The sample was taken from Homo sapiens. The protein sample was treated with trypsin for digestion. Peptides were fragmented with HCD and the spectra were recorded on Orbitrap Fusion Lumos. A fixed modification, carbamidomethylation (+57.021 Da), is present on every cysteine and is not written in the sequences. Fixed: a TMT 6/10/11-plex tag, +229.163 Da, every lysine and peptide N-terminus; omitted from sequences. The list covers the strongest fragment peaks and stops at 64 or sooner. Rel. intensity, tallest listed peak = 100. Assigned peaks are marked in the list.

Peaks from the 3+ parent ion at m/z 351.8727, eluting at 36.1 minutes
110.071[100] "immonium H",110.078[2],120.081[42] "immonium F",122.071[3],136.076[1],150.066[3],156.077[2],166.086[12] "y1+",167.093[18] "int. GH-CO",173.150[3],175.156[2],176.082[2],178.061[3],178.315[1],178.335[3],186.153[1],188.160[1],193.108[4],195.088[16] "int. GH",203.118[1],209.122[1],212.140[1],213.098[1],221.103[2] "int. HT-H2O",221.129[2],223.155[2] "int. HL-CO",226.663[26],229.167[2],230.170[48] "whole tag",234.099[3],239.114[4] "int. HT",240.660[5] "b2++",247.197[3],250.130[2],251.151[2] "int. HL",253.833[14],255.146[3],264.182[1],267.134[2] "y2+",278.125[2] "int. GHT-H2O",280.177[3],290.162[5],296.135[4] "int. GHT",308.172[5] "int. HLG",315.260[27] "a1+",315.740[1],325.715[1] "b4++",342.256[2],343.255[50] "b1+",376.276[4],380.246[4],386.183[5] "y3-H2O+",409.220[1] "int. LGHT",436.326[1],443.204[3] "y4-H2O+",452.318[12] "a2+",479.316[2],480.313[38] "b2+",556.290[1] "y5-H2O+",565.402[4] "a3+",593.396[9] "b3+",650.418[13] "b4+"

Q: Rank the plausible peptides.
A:
* LHLGHTF (firm, 98%)

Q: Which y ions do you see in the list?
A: y1 and y2.